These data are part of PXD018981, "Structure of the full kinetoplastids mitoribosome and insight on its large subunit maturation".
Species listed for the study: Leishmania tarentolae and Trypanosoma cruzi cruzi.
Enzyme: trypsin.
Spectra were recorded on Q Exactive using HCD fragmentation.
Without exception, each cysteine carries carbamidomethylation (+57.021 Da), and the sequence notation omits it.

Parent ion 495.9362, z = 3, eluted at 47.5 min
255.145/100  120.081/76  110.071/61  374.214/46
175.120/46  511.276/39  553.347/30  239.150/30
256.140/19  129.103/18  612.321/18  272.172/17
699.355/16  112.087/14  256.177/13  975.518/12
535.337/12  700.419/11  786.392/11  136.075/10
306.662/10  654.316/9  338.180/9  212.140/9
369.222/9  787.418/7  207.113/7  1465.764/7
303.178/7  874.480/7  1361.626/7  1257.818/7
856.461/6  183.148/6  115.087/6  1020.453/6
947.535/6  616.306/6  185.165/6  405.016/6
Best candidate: VRPLSFSSTHAQR
Estimated confidence: 99%
Modified residues: none
Calculated mass: 1484.7848 Da
Precursor error: +1.3 ppm
Share of listed intensity explained: 66%
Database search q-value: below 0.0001
Protein's organism: Leishmania tarentolae
Fragment ions: 110.071 immonium H | 112.087 immonium R-NH3 | 120.081 b2-NH3 2+ | 175.120 y1 | 239.150 b2-NH3 | 256.140 y4 2+ | 256.177 b2 | 303.178 y2 | 306.662 y5 2+ | 374.214 y3 | 511.276 y4 | 535.337 b5-H2O | 553.347 b5 | 612.321 y5 | 699.355 y6 | 700.419 b6 | 786.392 y7 | 856.461 b8-H2O | 874.480 b8 | 947.535 a9 | 975.518 b9